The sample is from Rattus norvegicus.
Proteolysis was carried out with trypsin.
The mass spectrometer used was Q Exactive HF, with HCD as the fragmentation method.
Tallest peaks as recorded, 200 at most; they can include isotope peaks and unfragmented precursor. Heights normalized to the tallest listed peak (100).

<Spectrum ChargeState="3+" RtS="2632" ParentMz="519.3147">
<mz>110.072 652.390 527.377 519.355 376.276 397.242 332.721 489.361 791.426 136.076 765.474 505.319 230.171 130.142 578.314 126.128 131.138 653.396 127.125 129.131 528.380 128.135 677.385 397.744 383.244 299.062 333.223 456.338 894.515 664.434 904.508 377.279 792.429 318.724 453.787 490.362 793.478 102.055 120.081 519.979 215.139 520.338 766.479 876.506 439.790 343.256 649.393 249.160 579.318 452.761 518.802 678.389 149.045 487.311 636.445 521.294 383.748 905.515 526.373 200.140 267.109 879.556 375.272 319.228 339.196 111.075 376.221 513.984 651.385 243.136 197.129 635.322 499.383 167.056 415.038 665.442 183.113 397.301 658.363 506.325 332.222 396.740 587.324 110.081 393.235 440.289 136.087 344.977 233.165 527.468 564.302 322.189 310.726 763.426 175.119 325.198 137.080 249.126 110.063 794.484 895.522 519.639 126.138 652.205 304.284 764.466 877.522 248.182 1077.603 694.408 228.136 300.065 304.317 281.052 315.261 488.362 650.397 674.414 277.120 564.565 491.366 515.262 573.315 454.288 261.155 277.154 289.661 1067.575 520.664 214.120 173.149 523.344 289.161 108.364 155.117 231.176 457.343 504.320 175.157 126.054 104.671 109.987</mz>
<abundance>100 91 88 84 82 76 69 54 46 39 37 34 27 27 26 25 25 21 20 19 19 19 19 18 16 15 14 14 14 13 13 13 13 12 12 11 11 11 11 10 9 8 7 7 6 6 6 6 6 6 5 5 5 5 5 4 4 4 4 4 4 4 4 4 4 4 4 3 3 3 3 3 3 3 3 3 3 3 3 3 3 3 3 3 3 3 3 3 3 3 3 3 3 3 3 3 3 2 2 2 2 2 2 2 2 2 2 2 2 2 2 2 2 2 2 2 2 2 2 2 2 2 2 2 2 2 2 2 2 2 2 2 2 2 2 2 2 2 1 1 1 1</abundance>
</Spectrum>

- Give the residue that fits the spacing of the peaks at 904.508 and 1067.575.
  Peak-to-peak difference 163.067; matches tyrosine (Y), residue mass 163.063.

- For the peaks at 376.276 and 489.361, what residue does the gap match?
  Measured gap 113.085 versus residue mass 113.084: a match to leucine or isoleucine (L/I).

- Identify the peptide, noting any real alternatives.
  (+229.16)-YQGVNLYIK(+229.16), probability 99%

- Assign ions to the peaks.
  y1 376.276; y2 489.361; y5 879.556; b1 393.235; b2 521.294; b3 578.314; b4 677.385; b5 791.426; b6 904.508; b7 1067.575; a4 649.393; Y immonium 136.076; whole tag 230.171; reporter ion 126.128; reporter ion 127.125; reporter ion 128.135; reporter ion 129.131; reporter ion 130.142; reporter ion 131.138; Y immonium M+1 137.080; whole tag M+1 231.176; y1 M+1 377.279; y2 M+1 490.362; y2 M+2 491.366; b3 M+1 579.318; a4 M+1 650.397; b4 M+1 678.389; b5 M+1 792.429; b6 M+1 905.515
Looks chimeric with: (+229.16)-LLAHEIFEK(+229.16) (3+, m/z 519.99): b2 456.338; y2 505.319; b3 527.377; y3 652.390; b4 664.434; y4 765.474; b5 793.478; y5 894.515